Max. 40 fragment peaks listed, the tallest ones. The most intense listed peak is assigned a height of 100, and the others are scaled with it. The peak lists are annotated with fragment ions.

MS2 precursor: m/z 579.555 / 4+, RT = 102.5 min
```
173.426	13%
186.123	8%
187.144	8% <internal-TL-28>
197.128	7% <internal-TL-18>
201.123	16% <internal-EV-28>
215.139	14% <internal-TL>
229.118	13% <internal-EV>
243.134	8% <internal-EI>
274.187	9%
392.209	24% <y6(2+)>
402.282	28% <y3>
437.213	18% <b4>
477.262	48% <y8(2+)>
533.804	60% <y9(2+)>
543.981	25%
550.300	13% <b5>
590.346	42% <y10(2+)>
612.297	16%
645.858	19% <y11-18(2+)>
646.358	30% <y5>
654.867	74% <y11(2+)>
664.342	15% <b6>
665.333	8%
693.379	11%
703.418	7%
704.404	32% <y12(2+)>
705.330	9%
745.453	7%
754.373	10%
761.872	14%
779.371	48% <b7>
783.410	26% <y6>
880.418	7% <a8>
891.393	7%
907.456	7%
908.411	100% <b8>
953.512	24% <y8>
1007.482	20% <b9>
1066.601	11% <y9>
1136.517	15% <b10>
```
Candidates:
* (+27.99)-GTLHLNDEVEIIGIHEDVRK 65%
* GT(+27.99)LHLNDEVEIIGIHEDVRK 15%
Same sequence; the site is what is uncertain.
Measured neutral mass: 2314.191 Da

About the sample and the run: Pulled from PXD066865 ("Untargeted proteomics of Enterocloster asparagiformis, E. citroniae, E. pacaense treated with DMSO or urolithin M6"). Cleaved with trypsin. Which instrument? Orbitrap Fusion.